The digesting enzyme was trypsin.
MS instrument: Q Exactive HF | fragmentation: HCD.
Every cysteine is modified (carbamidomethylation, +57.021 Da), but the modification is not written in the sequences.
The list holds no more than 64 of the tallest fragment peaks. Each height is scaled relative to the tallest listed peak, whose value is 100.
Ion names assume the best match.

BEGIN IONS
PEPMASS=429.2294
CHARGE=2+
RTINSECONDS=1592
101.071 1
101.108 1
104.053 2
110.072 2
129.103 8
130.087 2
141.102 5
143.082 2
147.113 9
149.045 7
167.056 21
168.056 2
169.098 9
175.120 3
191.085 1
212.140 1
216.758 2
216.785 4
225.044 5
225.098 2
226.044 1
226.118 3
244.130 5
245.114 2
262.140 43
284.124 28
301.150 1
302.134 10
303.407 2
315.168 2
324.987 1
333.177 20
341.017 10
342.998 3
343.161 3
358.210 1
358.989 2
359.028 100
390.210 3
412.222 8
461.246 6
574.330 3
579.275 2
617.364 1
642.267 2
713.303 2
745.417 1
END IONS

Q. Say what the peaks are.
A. y1 at 175.12 | y3 at 390.21 | y4 at 461.25 | y5 at 574.33 | b2 at 169.10 | b3 at 284.12 | a2 at 141.10 | imm Q at 101.07

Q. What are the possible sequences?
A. {"APDLASQR": "99%"}

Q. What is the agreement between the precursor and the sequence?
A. From the calculated m/z, 429.2274, an error of +4.6 ppm follows.